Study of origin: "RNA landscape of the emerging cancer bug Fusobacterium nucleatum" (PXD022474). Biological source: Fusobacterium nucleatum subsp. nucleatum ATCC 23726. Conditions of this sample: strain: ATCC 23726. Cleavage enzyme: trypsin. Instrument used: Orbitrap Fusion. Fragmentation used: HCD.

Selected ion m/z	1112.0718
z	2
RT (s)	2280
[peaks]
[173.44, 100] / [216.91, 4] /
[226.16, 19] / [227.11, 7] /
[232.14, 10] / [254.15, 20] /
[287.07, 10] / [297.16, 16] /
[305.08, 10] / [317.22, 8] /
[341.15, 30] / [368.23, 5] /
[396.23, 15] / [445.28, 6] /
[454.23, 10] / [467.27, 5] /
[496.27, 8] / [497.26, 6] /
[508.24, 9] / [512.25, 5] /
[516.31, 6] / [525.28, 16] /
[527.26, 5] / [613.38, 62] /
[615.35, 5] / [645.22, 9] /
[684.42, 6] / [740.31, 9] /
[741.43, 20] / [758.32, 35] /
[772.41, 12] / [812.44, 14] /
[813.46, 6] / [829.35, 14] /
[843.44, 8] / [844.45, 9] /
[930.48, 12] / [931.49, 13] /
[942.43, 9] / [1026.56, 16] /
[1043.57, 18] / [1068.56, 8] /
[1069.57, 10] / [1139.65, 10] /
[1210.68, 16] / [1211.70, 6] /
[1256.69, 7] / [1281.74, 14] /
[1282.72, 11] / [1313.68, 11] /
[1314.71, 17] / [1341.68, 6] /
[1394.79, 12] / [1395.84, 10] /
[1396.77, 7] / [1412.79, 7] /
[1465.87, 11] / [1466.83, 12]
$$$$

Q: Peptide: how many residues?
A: 22 residues.

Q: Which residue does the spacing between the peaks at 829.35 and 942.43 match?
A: The observed gap, 113.08, agrees with the residue mass of leucine or isoleucine (L/I), 113.08.

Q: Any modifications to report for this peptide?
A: Yes, namely acetylation on the N-terminus and oxidation on M2.

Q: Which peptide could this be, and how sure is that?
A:
1. [Acetyl]-DM[Oxidation]PENLALAALDVAGAPAQVAK	high

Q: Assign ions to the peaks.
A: b_2-H2O = 287.07, b_2 = 305.08, y_3 = 317.22, y_4 = 445.28, int PENL = 454.23, y_5 = 516.31, y_6 = 613.38, b_5 = 645.22, y_8 = 741.43, b_6 = 758.32, b_7 = 829.35, b_8 = 942.43, y_11 = 1026.56, y_12 = 1139.65, y_13 = 1210.68, y_14 = 1281.74, y_15 = 1394.79

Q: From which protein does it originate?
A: L-erythro-3,5-diaminohexanoate dehydrogenase (kdd, Q8RHX3), residues 159 to 180.

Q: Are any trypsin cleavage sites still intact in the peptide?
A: Count: 0.

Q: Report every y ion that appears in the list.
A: y3, y4, y5, y6, y8, y11, y12, y13, y14 and y15.

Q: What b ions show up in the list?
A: b2, b5, b6, b7 and b8.